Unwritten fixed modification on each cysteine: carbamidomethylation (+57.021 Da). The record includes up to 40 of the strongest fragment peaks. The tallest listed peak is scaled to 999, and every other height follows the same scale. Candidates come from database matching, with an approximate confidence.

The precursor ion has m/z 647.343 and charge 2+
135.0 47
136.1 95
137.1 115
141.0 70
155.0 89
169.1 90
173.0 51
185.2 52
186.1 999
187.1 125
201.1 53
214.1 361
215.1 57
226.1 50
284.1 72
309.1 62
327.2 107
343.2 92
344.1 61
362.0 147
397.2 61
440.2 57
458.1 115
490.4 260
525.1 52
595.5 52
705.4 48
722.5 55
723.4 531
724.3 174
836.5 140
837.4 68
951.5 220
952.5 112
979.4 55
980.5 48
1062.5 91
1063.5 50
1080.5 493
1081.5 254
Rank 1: NVEDLPTQLEK(+8) [very strong, 99%]
Calculated mass: 1292.6703 Da
Intensity explained: 72%
Backbone bonds with an ion: 8 of 10
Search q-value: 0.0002
Protein match: Eisosome protein 1 (EIS1, Q05050)
Position in protein: 714-724
Residues whose order the peaks leave open: N1-V2, P6-T7
Fragment ions:
155.0 y1
284.1 y2
397.2 y3
525.1 y4
723.4 y6
836.5 y7
951.5 y8
1080.5 y9
214.1 b2
343.2 b3
458.1 b4
137.1 y1-H2O
705.4 y6-H2O
1062.5 y9-H2O
440.2 b4-H2O
186.1 a2
724.3 y6 isotope
837.4 y7 isotope
952.5 y8 isotope
1081.5 y9 isotope

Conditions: Origin (species): Saccharomyces cerevisiae. The study asks whether the conserved aspartic protease Ddi1 helps repair DNA-protein crosslinks in budding yeast. Chromatin from yeast lacking WSS1 and DDI1, complemented with either wild-type DDI1 or the protease-dead ddi1-D220A and treated with hydroxyurea, was compared by SILAC proteomics. Sample conditions: material: chromatin fraction. Proteins were digested with trypsin. Peptides were fragmented with HCD and the spectra were recorded on Orbitrap Fusion. MS2 resolution: low (0.5 m/z tolerance).